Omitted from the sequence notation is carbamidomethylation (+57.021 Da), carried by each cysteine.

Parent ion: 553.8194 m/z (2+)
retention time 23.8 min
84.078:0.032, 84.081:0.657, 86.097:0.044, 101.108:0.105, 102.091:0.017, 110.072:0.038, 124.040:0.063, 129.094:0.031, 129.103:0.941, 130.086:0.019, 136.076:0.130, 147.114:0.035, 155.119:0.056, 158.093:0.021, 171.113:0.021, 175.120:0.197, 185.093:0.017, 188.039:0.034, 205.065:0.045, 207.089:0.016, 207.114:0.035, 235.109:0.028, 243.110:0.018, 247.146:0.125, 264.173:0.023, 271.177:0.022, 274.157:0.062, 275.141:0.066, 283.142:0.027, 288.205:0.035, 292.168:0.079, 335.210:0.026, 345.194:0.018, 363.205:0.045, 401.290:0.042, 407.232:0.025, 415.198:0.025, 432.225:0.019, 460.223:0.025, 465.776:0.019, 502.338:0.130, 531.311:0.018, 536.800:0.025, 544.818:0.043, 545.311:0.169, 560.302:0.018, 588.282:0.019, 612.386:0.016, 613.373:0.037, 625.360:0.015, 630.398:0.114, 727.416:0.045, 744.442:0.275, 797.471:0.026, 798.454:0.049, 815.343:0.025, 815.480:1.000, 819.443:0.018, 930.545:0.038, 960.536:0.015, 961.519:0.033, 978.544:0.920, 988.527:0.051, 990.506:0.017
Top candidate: KYANQTLLR [99%]
Theoretical neutral mass: 1105.6244 Da
Precursor mass error: -0.1 ppm
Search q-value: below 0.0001
Ions assigned: y7 at 815.480, y8 at 978.544, imm K-NH3 at 84.081, y6 at 744.442, y1 at 175.120, parent-NH3++ at 545.311, y4 at 502.338, imm Y at 136.076, y5 at 630.398, a1 at 101.108, b2 at 292.168, b2-NH3 at 275.141, b2-H2O at 274.157, y7-NH3 at 798.454, b3 at 363.205, y6-NH3 at 727.416, imm L/I at 86.097, parent-H2O++ at 544.818, y3 at 401.290, y5-NH3 at 613.373, int(YA-CO) at 207.114, y2 at 288.205, y8-NH3 at 961.519, int(YA) at 235.109, a3 at 335.210, y7-H2O at 797.471, b4-NH3 at 460.223, int(ANQT) at 415.198, a2 at 264.173, y2-NH3 at 271.177, y1-NH3 at 158.093, b5-NH3 at 588.282, int(NQ) at 243.110, b3-H2O at 345.194, b7 at 819.443, y5-H2O at 612.386, y8-H2O at 960.536

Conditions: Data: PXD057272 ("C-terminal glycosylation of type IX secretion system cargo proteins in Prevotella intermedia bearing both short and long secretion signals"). In terms of species, the sample is from Prevotella intermedia ATCC 25611 = DSM 20706. The proteins underwent trypsin digestion. Instrument of acquisition: Orbitrap Fusion Lumos.